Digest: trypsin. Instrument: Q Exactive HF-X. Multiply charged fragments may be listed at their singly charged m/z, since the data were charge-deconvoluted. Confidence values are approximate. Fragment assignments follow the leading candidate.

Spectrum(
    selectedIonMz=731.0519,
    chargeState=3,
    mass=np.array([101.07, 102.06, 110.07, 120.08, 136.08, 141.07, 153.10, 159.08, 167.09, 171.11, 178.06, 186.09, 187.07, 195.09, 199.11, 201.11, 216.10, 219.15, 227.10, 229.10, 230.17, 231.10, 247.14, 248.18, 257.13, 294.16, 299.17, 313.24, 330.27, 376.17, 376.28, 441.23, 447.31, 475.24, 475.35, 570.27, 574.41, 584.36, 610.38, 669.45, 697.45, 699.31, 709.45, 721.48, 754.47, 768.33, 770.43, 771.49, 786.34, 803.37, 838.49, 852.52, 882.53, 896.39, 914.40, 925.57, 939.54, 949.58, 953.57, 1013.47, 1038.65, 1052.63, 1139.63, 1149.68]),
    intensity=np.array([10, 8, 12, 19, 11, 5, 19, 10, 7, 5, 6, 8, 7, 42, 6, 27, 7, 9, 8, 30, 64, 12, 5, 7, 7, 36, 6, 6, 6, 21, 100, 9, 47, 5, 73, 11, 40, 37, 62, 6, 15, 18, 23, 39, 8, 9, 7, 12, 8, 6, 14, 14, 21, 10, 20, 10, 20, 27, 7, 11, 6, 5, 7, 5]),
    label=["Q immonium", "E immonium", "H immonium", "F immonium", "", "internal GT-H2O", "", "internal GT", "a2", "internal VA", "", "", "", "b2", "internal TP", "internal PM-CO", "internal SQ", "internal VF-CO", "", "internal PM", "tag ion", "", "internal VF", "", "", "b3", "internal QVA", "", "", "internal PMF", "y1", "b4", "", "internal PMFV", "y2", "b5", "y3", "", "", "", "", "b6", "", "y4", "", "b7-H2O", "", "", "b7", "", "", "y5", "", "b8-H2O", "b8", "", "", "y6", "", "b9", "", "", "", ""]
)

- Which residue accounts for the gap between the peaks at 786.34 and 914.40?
  They sit 128.06 apart, and that matches glutamine (Q) (residue mass 128.06).

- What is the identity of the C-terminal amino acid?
  Lysine, i.e. K.

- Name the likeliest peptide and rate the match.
  #1 GHVFEESQVAGTPMFVVK[+229.1629] (99%)

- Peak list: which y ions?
  y1, y2, y3, y4, y5 and y6.

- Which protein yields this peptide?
  Elongation factor 2 (EEF2, P13639), residues 768 to 785.